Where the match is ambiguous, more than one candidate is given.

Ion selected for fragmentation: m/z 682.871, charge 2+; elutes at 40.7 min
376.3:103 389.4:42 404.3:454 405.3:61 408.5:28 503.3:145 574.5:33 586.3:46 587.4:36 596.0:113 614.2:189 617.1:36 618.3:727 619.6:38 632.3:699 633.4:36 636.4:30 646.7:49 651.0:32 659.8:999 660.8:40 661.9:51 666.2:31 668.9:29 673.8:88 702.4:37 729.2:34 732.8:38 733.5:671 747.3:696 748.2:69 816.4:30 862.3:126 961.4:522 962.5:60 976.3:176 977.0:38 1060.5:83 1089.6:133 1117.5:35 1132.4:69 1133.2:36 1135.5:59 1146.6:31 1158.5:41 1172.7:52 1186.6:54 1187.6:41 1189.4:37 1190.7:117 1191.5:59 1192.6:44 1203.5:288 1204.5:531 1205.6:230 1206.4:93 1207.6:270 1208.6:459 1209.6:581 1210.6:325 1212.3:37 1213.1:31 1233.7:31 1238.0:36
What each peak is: 618.3: b3; 632.3: y5; 747.3: y6; 733.5: b4; 961.4: y8; 404.3: b1; 503.3: y4 or b2; 1089.6: b7; 862.3: y7; 1190.7: b8; 376.3: a1; 673.8: p-H2O++; 748.2: y6 isotope; 405.3: b1 isotope; 962.5: y8 isotope; 1172.7: b8-H2O; 633.4: y5 isotope
Call: [+304.2071]-VVDDT[+27.9949]NITR
Confidence: 0.65
Also possible: none found
Precursor neutral mass: 1363.727 Da

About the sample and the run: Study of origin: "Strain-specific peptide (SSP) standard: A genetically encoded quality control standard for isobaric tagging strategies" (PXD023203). Source species: Mus musculus. Sample conditions: material: liver; mixed channels: liver from 8 mouse strains (129S1/SvImJ, A/J, C57BL/6J, CAST/EiJ, NOD/ShiLtJ, NZO/HlLtJ, PWK/PhJ, WSB/EiJ). The sample was digested using trypsin. Spectra from Orbitrap Eclipse, fragmentation method CID. Fragment masses are of low resolution, good to about 0.5 m/z.